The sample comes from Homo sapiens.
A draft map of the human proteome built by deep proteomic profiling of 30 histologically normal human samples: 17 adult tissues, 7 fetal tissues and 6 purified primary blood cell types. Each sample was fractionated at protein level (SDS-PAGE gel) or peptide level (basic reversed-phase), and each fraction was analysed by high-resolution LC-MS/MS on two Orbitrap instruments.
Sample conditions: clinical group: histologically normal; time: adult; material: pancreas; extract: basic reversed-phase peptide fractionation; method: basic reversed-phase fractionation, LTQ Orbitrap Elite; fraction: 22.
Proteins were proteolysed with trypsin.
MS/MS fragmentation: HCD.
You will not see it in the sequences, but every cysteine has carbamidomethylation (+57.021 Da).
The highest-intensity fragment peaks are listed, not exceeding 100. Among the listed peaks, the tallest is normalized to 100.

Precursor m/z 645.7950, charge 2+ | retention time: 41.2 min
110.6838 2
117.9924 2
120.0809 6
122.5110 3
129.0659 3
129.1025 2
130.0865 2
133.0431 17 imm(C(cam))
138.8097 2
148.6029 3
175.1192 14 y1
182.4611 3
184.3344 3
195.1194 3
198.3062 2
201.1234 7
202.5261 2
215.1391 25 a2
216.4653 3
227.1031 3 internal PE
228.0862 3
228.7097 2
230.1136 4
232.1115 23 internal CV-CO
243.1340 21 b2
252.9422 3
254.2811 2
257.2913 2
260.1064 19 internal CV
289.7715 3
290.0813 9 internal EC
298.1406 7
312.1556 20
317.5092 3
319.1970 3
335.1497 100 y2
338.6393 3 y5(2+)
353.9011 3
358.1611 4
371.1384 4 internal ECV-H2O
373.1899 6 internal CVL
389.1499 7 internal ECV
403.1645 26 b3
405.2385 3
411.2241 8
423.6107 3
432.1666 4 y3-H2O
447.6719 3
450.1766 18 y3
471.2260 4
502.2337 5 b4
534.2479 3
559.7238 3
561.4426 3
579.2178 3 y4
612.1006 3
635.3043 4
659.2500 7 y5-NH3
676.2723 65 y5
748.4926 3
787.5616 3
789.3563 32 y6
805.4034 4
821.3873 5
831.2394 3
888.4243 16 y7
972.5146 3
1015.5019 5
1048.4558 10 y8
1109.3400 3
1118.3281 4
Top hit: IECVLPEN(deam)CR
Est. probability: 99%
Modified residues: deamidation on N8; Elemental formula: C52H87N15O19S2; Precursor error: +0.8 ppm; Bonds covered: 8 of 9; Organism: Homo sapiens